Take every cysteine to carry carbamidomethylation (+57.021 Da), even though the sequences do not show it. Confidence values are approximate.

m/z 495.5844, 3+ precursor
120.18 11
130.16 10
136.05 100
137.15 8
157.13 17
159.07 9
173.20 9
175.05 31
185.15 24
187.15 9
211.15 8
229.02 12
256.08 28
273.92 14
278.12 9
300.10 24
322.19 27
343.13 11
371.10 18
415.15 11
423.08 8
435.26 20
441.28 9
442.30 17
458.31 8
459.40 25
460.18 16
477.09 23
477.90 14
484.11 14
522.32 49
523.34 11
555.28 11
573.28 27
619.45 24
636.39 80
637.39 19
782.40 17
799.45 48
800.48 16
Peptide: DSAIDALYNSLFR
Match confidence: 0.99
Alternatives: none close
Error: +0.4 ppm
Backbone bonds with an ion: 6 of 12
Order not fixed by the main ion series: D1-A6, F12-R13
What each peak is:
immonium F: 120.18
immonium Y: 136.05
y1-H2O: 157.13
y1 or a2: 175.05
b3-H2O: 256.08
b6-H2O²⁺: 278.12
y2: 322.19
y3: 435.26
y4: 522.32
y4 M+1: 523.34
b6-H2O: 555.28
b6: 573.28
y5: 636.39
y5 M+1: 637.39
y6-NH3: 782.40
y6: 799.45
y6 M+1: 800.48

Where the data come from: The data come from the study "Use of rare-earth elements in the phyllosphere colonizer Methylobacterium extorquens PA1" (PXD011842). This sample is of Methylorubrum extorquens PA1 origin. Conditions of this sample: strain: PA1; material: bacterial cells. The proteins underwent trypsin digestion. Which instrument and fragmentation? Orbitrap Fusion and HCD. Expect fragment mass errors of up to 0.5 m/z.